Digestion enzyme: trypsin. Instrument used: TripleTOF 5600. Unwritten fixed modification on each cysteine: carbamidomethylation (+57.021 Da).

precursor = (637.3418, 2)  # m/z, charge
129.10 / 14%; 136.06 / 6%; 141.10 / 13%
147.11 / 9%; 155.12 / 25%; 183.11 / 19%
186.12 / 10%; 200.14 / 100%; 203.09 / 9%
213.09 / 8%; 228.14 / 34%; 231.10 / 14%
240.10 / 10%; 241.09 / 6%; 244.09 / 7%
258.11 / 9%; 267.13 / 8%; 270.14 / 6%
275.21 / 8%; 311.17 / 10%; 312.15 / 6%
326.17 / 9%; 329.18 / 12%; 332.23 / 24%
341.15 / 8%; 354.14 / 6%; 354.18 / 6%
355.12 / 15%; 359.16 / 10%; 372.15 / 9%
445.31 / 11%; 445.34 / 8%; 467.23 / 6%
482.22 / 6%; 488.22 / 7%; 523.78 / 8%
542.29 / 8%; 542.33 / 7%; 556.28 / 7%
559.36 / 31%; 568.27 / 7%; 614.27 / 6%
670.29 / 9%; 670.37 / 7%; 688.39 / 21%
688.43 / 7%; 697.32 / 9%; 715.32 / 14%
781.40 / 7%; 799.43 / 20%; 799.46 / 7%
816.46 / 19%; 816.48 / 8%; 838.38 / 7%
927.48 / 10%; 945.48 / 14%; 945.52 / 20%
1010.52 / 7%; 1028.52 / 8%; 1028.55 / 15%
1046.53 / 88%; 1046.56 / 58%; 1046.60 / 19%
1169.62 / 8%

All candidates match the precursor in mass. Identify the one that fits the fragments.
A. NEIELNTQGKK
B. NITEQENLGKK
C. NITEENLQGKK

The answer is B, NITEQENLGKK.

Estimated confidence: 0.99
Peak annotations: 129.10 [y1-H2O] | 147.11 [y1] | 186.12 [int(GK)] | 200.14 [a2] | 213.09 [int(TE-H2O)] | 228.14 [b2] | 231.10 [int(TE)] | 244.09 [int(EN)] | 275.21 [y2] | 311.17 [b3-H2O] | 329.18 [b3] | 332.23 [y3] | 354.14 [int(QEN-H2O)] | 372.15 [int(QEN)] | 445.31 [y4] | 523.78 [y9^2] | 542.33 [y5-NH3] | 559.36 [y5] | 568.27 [b5-H2O] | 688.39 [y6] | 697.32 [b6-H2O] | 715.32 [b6] | 799.43 [y7-NH3] | 816.46 [y7] | 927.48 [y8-H2O] | 945.48 [y8] | 1028.55 [y9-H2O] | 1046.56 [y9]